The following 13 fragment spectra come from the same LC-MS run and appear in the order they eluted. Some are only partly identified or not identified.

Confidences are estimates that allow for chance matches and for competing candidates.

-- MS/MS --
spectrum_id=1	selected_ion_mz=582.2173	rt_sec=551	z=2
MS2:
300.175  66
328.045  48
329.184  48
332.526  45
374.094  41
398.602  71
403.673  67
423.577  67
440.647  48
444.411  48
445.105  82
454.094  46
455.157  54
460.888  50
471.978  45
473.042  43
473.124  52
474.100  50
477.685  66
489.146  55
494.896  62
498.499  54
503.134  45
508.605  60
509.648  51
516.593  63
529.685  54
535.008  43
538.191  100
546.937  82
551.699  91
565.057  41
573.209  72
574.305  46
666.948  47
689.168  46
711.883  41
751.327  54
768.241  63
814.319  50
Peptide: not identified
Measured neutral mass: 1162.420 Da

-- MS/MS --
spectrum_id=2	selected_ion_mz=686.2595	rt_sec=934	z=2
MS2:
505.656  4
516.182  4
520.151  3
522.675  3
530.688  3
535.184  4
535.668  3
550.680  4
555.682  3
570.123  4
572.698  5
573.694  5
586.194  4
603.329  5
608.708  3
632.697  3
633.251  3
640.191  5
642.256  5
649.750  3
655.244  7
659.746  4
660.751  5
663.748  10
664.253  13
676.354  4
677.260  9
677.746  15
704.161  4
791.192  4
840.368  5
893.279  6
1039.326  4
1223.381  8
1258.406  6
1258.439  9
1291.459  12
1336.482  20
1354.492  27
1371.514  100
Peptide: no peptide assigned
Measured neutral mass: 1370.504 Da

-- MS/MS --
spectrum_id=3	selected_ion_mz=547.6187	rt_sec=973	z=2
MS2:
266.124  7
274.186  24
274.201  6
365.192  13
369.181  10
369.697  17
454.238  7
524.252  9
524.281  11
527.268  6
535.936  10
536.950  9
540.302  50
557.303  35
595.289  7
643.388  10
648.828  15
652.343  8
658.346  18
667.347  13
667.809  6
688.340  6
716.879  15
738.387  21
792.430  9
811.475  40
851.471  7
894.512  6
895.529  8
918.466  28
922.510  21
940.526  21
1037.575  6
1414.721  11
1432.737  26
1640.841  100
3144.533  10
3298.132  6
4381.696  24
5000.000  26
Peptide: unknown
Measured neutral mass: 1093.223 Da
Some peaks fit a peptide that may have been co-isolated: AHGVTEKPYTPADVR, 3+, precursor 547.62. Ions: 266.124 (b3+); 274.186 (y2+); 365.192 (b4+); 557.303 (y5+); 918.466 (y8+); 1432.737 (y13+)

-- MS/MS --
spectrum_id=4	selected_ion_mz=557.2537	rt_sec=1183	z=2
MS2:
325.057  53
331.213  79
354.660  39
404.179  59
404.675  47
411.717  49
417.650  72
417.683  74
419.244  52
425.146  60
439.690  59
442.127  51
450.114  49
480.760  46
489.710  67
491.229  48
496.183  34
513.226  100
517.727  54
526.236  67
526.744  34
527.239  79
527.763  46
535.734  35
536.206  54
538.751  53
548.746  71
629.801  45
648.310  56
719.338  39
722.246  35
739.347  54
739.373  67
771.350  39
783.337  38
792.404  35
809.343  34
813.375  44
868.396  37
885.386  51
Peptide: unidentified
Measured neutral mass: 1112.493 Da

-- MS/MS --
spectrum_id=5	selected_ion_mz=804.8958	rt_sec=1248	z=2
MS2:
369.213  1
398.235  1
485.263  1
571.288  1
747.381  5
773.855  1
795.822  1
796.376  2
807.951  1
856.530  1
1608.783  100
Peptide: no reliable match
Measured neutral mass: 1607.777 Da

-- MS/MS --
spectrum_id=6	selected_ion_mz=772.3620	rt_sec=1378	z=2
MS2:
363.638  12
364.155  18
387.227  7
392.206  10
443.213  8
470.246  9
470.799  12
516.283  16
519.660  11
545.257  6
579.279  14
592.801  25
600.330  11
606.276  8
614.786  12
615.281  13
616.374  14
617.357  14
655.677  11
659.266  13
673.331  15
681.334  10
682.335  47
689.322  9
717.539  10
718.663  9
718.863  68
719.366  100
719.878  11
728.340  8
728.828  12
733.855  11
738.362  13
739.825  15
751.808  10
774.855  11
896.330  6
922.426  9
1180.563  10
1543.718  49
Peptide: none found
Measured neutral mass: 1542.709 Da

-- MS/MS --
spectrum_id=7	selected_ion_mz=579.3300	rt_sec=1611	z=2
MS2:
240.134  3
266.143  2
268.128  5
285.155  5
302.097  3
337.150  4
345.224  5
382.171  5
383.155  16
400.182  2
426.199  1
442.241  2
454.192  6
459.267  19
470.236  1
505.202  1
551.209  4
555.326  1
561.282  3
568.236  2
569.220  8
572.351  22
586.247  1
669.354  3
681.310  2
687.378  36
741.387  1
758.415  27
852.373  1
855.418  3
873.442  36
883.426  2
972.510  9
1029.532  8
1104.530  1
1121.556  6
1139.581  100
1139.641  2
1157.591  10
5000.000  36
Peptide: unidentified
Measured neutral mass: 1156.645 Da
Some peaks fit a peptide that may have been co-isolated: QGVDADINGLR, 2+, precursor 579.30. Ions: 285.155 (b3+); 345.224 (y3+); 400.182 (b4+); 459.267 (y4+); 572.351 (y5+); 586.247 (b6+); 687.378 (y6+); 758.415 (y7+); 873.442 (y8+); 972.510 (y9+); 1029.532 (y10+)

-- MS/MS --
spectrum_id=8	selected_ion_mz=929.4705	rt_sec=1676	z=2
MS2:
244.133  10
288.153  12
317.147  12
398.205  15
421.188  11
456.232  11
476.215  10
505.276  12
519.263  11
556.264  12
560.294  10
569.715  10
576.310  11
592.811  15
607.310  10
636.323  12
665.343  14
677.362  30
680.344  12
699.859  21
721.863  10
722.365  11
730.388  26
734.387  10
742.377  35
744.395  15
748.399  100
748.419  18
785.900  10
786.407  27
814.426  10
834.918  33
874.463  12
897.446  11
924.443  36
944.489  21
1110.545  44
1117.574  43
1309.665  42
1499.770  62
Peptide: no peptide assigned
Measured neutral mass: 1856.926 Da

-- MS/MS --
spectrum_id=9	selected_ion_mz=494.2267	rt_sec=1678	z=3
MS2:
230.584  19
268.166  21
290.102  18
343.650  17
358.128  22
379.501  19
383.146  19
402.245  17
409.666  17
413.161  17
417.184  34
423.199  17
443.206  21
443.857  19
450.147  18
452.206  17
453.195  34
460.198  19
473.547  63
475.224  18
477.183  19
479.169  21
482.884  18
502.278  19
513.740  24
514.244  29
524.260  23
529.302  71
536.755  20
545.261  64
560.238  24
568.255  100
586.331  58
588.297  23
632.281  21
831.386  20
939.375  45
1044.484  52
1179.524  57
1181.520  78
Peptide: none found
Measured neutral mass: 1479.658 Da

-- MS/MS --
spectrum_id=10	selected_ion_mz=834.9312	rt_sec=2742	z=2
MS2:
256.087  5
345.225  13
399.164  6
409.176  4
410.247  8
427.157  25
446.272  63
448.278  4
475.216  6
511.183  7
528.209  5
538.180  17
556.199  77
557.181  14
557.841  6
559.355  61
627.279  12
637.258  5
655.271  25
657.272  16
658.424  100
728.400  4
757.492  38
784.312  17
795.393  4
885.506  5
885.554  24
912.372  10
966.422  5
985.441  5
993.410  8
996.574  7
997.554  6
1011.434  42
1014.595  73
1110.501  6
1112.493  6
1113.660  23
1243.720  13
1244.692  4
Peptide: no confident match
Measured neutral mass: 1667.848 Da

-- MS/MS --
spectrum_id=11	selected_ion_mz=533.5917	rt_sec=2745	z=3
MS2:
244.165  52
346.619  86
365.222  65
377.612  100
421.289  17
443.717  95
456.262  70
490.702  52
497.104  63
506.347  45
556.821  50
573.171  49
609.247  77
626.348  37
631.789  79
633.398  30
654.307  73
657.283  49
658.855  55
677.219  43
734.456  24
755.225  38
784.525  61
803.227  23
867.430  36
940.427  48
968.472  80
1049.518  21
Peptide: none found
Measured neutral mass: 1597.753 Da

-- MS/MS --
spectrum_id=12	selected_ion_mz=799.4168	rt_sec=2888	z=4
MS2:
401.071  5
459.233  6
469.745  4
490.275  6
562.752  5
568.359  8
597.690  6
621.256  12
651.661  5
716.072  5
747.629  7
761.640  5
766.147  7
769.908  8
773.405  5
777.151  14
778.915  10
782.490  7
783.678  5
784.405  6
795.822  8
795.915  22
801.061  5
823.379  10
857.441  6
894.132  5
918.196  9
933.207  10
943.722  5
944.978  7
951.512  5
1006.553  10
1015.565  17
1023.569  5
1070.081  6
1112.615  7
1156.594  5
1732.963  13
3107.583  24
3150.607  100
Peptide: no peptide assigned
Measured neutral mass: 3193.638 Da

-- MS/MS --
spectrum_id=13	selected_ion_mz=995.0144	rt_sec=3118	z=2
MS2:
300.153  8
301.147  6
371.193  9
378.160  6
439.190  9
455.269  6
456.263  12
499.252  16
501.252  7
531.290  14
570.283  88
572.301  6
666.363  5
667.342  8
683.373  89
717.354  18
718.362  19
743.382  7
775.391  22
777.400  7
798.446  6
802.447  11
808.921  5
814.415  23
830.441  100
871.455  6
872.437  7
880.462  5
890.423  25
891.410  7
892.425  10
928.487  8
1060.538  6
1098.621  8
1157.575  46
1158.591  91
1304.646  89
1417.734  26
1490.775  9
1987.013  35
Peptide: unassigned
Measured neutral mass: 1988.014 Da
Some peaks fit a peptide that may have been co-isolated: DIAAQAIFPAVDPLDSTSR, 2+, precursor 994.01. Ions: 300.153 (b3+); 371.193 (b4+); 499.252 (b5+); 683.373 (b7+); 775.391 (y7+); 830.441 (b8+); 890.423 (y8+); 1157.575 (y11+); 1304.646 (y12+); 1417.734 (y13+)

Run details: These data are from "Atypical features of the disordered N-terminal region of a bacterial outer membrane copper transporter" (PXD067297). The sample originates from Caulobacter vibrioides NA1000. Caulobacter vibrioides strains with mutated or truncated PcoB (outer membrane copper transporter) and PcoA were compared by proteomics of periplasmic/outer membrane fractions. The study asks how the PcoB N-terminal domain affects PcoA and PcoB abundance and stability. Recorded for this sample: strain: NA1000; medium: PYE. Digest: trypsin. These spectra were measured on timsTOF Pro.